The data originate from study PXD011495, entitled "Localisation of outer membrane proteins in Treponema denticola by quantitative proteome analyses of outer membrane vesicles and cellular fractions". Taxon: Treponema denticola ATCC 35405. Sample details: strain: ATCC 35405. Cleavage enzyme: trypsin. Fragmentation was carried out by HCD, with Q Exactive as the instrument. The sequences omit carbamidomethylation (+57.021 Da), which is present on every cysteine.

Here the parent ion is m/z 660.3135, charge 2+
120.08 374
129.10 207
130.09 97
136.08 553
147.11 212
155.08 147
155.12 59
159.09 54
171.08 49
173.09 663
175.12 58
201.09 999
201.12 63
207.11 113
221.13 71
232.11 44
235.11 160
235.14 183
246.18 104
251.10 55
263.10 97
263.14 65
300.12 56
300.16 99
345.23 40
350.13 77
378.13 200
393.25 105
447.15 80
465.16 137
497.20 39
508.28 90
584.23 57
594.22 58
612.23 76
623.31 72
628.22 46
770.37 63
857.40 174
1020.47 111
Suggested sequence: AEVYSFDDFVK
Match confidence: confident, 99%
Runners-up: none
Molecular formula: C62H86N12O20
Theoretical neutral mass: 1318.6081 Da
Explained intensity: 83%
Source protein: Ribosome-binding ATPase YchF (ychF, Q73QY8)
Location: 324-334
Taxon: Treponema denticola
Precursor neutral mass: 1318.612 Da
Residues whose order the peaks leave open: A1-E2
Ions assigned: immonium F at 120.08, y1-H2O at 129.10, y1-NH3 at 130.09, immonium Y at 136.08, y1 at 147.11, a2 at 173.09, b2 at 201.09, internal-SF-CO at 207.11, internal-SF at 235.11, internal-VY-CO at 235.14, y2 at 246.18, internal-YS at 251.10, internal-FD at 263.10, internal-VY at 263.14, b3 at 300.16, internal-SFD at 350.13, internal-FDD at 378.13, y3 at 393.25, internal-SFDD at 465.16, y4 at 508.28, y5 at 623.31, y6 at 770.37, y7 at 857.40, y8 at 1020.47